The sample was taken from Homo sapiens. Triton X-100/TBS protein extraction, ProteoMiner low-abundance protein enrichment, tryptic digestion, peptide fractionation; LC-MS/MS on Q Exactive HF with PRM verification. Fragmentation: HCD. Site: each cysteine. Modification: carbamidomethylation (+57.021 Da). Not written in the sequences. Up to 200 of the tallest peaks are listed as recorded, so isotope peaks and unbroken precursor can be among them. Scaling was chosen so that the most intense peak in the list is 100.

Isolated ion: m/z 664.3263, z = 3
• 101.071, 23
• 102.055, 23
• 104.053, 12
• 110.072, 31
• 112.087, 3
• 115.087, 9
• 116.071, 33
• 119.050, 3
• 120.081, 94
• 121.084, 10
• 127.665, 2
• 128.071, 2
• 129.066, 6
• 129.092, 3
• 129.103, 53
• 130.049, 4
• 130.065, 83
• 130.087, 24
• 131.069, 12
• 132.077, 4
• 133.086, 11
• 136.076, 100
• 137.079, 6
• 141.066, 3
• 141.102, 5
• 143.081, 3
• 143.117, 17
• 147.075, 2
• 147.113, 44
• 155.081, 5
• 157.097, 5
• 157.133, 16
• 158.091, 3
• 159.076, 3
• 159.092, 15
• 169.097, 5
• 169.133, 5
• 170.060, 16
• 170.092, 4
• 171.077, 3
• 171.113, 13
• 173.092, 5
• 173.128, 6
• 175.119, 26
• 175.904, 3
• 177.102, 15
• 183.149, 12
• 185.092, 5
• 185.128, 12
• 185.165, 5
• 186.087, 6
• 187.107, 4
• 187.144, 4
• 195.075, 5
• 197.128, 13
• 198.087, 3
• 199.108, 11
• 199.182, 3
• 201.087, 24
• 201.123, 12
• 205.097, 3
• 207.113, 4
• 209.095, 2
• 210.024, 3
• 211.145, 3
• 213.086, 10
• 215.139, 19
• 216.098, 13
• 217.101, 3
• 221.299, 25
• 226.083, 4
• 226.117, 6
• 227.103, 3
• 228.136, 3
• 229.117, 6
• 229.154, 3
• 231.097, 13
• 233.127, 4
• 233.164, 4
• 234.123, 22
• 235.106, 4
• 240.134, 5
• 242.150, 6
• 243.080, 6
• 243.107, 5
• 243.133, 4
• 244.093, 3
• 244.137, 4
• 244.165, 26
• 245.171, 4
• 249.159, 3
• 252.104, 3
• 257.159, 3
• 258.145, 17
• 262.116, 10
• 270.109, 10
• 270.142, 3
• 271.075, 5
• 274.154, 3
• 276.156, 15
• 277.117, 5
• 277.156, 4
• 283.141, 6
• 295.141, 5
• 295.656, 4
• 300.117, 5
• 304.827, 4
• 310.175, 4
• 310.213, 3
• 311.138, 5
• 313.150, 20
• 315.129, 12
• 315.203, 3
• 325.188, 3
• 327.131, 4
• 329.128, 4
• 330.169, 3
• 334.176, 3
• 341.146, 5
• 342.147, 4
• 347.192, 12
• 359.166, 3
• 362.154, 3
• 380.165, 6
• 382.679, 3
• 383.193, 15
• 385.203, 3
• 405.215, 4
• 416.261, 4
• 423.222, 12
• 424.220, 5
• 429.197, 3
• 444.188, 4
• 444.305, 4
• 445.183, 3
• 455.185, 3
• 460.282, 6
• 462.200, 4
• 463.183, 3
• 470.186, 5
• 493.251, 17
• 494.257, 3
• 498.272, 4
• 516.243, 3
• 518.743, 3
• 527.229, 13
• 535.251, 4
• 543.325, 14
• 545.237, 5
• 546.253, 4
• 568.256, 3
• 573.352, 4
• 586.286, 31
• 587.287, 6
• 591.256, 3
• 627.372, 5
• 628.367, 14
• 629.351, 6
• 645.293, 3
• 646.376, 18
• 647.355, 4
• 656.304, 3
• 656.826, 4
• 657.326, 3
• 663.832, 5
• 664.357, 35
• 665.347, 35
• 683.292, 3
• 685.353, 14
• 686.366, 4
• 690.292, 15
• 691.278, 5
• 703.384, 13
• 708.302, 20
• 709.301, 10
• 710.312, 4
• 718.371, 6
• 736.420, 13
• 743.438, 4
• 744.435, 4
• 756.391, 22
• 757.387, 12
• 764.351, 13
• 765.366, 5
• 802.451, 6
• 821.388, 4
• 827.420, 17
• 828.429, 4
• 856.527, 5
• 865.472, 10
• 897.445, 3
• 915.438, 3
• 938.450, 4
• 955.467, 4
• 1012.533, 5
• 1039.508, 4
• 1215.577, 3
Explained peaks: Y immonium (136.076), F immonium (120.081), y2-17^2+ (130.065), y1-18 (129.103), y1 (147.113), y4 (586.286), y1-17 (130.087), Q immonium (101.071), E immonium (102.055), y6 (756.391), b6 (708.302), b3 (313.150), y2-18 (258.145), y7 (827.420), b6-18 (690.292), y2 (276.156), y5 (685.353), b5-18 (527.229), a2 (171.113), y6 M+1 (757.387), M immonium (104.053), y3 (423.222), b2 (199.108), b6 M+1 (709.301), F immonium M+1 (121.084), AAV internal (242.150), y4 M+1 (587.287), Y immonium M+1 (137.079), b5 (545.237), b6-17 (691.278), b3-18 (295.141), y7 M+1 (828.429), b7 (821.388), b4 (444.188), y3-18 (405.215), y5-18^2+ (334.176)
Putative peptide: PTNMTYITNQAAVYFEK (0.99)
Modified residues: none; Elemental formula: C90H135N21O28S; Precursor mass error: +3.2 ppm; Matched intensity: 40%; Neutral mass: 1989.957 Da; Residues whose order the peaks leave open: P1-T2, T8-Q10